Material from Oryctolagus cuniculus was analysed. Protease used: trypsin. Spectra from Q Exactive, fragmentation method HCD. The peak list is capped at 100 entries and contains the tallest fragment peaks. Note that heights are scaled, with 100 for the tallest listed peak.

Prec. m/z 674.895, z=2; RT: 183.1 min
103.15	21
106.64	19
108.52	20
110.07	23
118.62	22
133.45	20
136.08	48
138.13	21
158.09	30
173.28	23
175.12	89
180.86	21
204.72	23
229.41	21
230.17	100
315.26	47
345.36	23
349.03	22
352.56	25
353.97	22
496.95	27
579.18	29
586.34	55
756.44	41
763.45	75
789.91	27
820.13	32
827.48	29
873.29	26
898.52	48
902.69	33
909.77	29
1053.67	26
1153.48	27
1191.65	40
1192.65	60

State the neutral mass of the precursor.
It comes to 1347.775 Da, via (m/z − 1.00728) × 2.

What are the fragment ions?
175.12 (y(1)), 763.45 (y(7)), 586.34 (b(3)), 756.44 (b(5)), 827.48 (b(6)), 898.52 (b(7)), 158.09 (y(1)-NH3), 315.26 (a(1)), 136.08 (Y immonium), 230.17 (intact tag)

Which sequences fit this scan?
(tmt)-LQDLGAALYR (0.98)

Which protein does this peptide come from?
Inactive ADP-ribosyltransferase ARH2 (G1TTI0), residues 338 to 347.

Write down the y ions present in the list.
y1 and y7.

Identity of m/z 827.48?
Peak m/z 827.48 -> b(6): the first 6 residues (LQDLGA), charge 1+.